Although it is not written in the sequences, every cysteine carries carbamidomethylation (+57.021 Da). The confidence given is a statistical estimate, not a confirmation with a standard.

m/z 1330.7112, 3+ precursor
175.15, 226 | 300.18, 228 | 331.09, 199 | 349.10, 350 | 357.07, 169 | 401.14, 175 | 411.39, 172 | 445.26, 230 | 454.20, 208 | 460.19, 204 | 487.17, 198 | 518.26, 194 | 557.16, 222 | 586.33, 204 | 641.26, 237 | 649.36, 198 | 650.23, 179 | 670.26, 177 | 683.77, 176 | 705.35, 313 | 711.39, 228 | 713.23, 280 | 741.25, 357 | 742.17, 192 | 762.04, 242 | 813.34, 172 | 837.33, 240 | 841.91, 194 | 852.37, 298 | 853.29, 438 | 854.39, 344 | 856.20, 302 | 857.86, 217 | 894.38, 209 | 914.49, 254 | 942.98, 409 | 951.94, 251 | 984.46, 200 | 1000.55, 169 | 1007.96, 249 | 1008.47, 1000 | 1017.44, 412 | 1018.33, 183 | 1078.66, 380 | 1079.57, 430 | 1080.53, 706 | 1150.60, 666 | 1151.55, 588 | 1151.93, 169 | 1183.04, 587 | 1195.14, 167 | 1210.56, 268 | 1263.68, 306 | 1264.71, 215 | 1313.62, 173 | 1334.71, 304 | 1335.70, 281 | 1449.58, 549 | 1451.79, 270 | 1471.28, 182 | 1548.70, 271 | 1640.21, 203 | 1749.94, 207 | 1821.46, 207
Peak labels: [(175.15, "y1"), (331.09, "b3-H2O"), (349.10, "b3"), (586.33, "y5-H2O"), (705.35, "y6"), (852.37, "y7"), (942.98, "b20-H2O++ or b20-NH3++"), (951.94, "b20++"), (1007.96, "b21++"), (1008.47, "y9"), (1079.57, "y10"), (1080.53, "y21++"), (1150.60, "y11"), (1151.55, "y11 isotope"), (1195.14, "y23++"), (1263.68, "y12"), (1264.71, "y12 isotope"), (1334.71, "y13"), (1335.70, "y13 isotope"), (1449.58, "y14"), (1548.70, "y15"), (1749.94, "y17"), (1821.46, "y37++")]
Plausible peptides: {"GYQATGITAGLKPSGAEDLALILSNVDAIAAGVFTTTQVR": "90%"}
PTMs: none
Monoisotopic mass: 3989.1110 Da
Error: +0.2 ppm
Source protein: Arginine biosynthesis bifunctional protein ArgJ (argJ, Q11AB4)
Species: Trichodesmium erythraeum
Precursor neutral mass: 3989.112 Da

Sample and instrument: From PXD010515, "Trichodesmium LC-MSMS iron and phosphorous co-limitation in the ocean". Derived from Trichodesmium erythraeum IMS101. Protease: trypsin. Mass spectrometer: Orbitrap Fusion. Fragment m/z values are accurate only to about 0.5.